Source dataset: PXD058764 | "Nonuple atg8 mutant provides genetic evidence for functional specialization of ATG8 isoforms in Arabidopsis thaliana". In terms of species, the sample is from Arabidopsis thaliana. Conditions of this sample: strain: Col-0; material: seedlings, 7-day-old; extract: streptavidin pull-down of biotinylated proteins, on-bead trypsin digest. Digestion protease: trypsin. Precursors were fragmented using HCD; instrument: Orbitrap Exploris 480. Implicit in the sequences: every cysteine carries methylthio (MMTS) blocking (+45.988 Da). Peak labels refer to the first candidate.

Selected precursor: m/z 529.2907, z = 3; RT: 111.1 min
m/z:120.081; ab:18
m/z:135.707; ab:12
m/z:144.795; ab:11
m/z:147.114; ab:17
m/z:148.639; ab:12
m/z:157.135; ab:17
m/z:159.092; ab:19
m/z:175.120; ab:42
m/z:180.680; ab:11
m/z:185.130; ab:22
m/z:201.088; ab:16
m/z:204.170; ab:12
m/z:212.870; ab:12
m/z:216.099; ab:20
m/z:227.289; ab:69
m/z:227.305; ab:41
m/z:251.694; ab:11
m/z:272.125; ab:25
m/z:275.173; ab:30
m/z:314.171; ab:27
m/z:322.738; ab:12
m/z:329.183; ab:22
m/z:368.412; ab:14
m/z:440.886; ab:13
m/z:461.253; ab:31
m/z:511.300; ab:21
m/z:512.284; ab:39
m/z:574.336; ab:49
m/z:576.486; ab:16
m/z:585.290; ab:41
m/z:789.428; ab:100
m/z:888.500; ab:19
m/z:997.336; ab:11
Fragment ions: y1 = 147.114; a2 = 157.135; Imm-W = 159.092; b2 = 185.130; internal-AE = 201.088; internal-SQ = 216.099; internal-AEA = 272.125; y3 = 275.173; b3 = 314.171; internal-SQL = 329.183; y4 = 461.253; y5 = 574.336; b6 = 585.290; y7 = 789.428; y8 = 888.500
Likeliest peptide: LAEAAELVSQLWGAK
P(correct): 99%
Runners-up: none
Formula: C72H116N18O22
Calculated mass: 1584.8512 Da
Intensity explained: 55%
Neutral mass: 1584.850 Da
Stretches of unproven order: L1-A2, A4-E6, S9-Q10, G13-A14